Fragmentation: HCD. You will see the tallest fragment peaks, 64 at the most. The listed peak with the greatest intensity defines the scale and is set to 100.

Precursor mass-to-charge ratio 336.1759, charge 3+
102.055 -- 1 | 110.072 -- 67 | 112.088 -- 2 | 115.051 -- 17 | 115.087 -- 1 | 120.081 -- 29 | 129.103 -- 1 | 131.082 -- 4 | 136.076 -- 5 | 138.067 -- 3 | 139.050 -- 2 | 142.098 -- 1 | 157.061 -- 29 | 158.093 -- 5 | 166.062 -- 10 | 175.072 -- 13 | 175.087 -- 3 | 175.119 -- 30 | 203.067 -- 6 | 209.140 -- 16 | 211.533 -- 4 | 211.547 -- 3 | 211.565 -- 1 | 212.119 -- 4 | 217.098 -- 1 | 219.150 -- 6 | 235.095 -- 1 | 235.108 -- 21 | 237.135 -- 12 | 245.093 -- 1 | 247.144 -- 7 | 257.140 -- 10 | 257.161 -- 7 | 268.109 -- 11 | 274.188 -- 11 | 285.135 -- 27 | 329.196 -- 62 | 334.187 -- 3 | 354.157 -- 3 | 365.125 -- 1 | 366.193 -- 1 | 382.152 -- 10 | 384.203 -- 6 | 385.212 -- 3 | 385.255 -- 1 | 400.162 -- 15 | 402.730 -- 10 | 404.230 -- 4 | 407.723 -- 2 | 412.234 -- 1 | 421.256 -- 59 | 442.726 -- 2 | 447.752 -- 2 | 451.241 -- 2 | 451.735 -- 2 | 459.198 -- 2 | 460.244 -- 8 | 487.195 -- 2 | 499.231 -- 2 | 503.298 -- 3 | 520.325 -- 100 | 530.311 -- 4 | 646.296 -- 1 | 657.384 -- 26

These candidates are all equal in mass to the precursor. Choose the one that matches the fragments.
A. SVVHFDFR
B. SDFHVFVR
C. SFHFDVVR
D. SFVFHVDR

Option B, SDFHVFVR.

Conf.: 99%
Interpreted peaks:
520.325  y4+
110.072  immonium H
329.196  y5++
421.256  y3+
175.119  y1+
120.081  immonium F
285.135  FH internal
657.384  y5+
209.140  HV-CO internal
400.162  DFH internal
175.072  a2+
237.135  HV internal
274.188  y2+
402.730  y6++
257.140  FH-CO internal
460.244  y7++
257.161  y2-NH3+
247.144  VF internal
384.203  FHV internal
219.150  VF-CO internal
203.067  b2+
158.093  y1-NH3+
404.230  y3-NH3+
503.298  y4-NH3+
499.231  DFHV internal
487.195  b4+
451.241  y7-H2O++
459.198  a4+
451.735  y7-NH3++
112.088  immonium R-NH3
235.095  b4-H2O++